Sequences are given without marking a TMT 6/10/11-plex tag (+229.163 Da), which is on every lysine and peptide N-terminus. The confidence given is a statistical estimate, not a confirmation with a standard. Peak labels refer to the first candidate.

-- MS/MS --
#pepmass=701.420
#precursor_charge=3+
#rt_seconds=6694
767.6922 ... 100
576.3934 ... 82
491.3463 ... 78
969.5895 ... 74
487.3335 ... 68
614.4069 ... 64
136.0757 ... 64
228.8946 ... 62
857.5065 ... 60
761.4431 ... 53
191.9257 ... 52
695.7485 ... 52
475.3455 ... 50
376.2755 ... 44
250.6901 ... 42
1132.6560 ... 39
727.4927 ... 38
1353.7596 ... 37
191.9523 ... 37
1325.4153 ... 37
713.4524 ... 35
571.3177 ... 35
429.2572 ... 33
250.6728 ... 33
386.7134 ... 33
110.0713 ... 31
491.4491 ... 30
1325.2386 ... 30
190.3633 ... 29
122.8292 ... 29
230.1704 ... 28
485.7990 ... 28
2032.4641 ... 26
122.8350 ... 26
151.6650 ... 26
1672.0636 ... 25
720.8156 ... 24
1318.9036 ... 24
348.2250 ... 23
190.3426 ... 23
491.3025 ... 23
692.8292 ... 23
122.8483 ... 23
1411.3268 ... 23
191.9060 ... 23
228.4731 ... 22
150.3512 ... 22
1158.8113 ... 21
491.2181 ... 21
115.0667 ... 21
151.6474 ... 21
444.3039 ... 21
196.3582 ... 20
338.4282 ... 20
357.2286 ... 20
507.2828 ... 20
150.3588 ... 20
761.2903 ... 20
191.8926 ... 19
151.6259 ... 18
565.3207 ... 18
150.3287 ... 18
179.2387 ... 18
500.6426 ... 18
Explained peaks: imm H (110.0713) | imm Y (136.0757) | cleaved tag (230.1704) | y4-H2O^2+ (348.2250) | y4^2+ (357.2286) | y1 (376.2755) | y6^2+ (429.2572) | b2 (444.3039) | y2 (475.3455) | y7^2+ (485.7990) | y3 (576.3934) | b4 (614.4069) | precursor-NH3^3+ (695.7485) | y4 (713.4524) | b5 (727.4927) | y6 (857.5065) | b9 (969.5895) | b10 (1132.6560)
ID: TIAVLGGAGYIGSHTVK [0.99]
Mods: only the fixed ones
Calculated monoisotopic mass: 2101.2301 Da
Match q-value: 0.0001
Precursor neutral mass: 2101.238 Da
Order not fixed by the main ion series: T1-I2, A3-V4, G6-G9, G12-S13

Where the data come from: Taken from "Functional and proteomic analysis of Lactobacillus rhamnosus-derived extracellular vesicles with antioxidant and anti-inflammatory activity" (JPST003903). This sample is of Lacticaseibacillus rhamnosus origin. Vesicles lysed in 8 M urea, reduced with DTT, alkylated with iodoacetamide, trypsin digested, C18 desalted, TMT 6-plex labelled and pooled; nano-LC on PepMap C18 50 cm, 180 min gradient, Orbitrap Exploris 480. The sample: strain: BS-Pro-8 (KCTC 15876BP); material: bacterial vesicles (extracellular vesicles and cell-derived vesicles, pooled); method: TMT 6-plex, nano-LC C18, Orbitrap Exploris 480; tmt channels: extracellular vesicles and cell-derived vesicles. Digestion protease: trypsin. The technique used to fragment the peptides was HCD.